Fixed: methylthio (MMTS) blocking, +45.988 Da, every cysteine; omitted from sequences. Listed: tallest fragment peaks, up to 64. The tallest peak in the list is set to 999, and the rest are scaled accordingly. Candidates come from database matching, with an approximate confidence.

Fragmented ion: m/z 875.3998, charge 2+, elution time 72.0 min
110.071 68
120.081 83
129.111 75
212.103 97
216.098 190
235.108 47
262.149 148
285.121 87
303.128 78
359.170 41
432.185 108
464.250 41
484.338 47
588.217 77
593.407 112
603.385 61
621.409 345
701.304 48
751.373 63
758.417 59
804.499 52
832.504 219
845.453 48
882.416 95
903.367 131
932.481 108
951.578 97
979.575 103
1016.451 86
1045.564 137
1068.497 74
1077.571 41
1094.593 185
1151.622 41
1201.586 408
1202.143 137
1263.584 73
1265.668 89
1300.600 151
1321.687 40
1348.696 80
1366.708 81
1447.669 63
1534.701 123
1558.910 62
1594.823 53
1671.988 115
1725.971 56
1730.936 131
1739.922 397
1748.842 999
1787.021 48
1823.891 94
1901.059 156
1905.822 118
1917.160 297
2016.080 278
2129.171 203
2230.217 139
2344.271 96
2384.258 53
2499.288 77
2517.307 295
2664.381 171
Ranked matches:
1) SQSFVGQISDLHMWD (prob. 0.99)
Modifications: none
Matched intensity: 15%
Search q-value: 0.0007
Source protein: Pentraxin family member (EOD39_13705, A0A662YMV0)
Termini: one end was not made by the enzyme
Marked peaks:
immonium H: 110.07
immonium F: 120.08
b2: 216.10
b3-H2O: 285.12
b3: 303.13
b4-H2O: 432.19
y5: 701.30
y7: 903.37
y8: 1016.45
y11: 1300.60
y12: 1447.67
y13: 1534.70

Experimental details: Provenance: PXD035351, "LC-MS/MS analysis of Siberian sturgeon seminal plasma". Species: Acipenser baerii. Sample conditions: material: seminal plasma; treatment: LH-RH injection. Enzymatic digestion was performed using trypsin. Instrument | Orbitrap Exploris 480.